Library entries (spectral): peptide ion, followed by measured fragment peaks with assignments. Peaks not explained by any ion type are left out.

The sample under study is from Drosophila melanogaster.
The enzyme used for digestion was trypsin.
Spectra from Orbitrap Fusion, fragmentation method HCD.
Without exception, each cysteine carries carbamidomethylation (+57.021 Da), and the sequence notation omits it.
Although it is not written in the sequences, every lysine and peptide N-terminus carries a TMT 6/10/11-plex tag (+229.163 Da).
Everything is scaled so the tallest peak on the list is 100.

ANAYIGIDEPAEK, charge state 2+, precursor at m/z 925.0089
136.075/8.3 = Y immonium
230.170/100.0 = cleaved tag
273.212/11.2 = a1
286.139/14.6 = int. GID
301.207/18.5 = b1
376.275/46.1 = y1
415.250/31.0 = b2
458.291/15.5 = a3
486.287/41.2 = b3
505.319/27.2 = y2
576.353/8.4 = y3
621.357/19.1 = a4
649.350/71.3 = b4
673.409/62.8 = y4
762.434/28.7 = b5
784.441/8.3 = y5-H2O
802.450/26.7 = y5
819.457/29.8 = b6
917.478/18.7 = y6
932.541/13.8 = b7
1047.569/33.7 = b8
1087.578/35.1 = y8
1176.611/19.1 = b9
1200.666/13.3 = y9
Certainty: 99%

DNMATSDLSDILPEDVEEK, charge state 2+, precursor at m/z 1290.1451
227.102/6.5 = int. PE
230.169/86.9 = cleaved tag
342.130/10.4 = int. PED
345.196/32.7 = b1
376.275/70.0 = y1
431.245/10.0 = a2
441.197/9.0 = int. PEDV
459.239/35.2 = b2
505.318/50.0 = y2
562.285/37.7 = a3
590.280/41.9 = b3
633.324/11.9 = a4
634.361/23.4 = y3
661.318/43.7 = b4
733.427/38.1 = y4
762.365/21.2 = b5
848.456/13.0 = y5
849.399/12.5 = b6
964.423/73.4 = b7
1056.540/8.3 = y7-H2O
1074.550/100.0 = y7
1077.507/12.7 = b8
1078.506/12.9 = b8 13C
1164.540/12.2 = b9
1187.633/24.9 = y8
1261.557/12.9 = b10-H2O
1262.541/6.9 = b10-NH3
1279.565/72.3 = b10
1300.719/8.4 = y9
1392.649/21.9 = b11
1488.717/8.5 = b12-NH3
1505.738/16.3 = b12
Certainty: 99%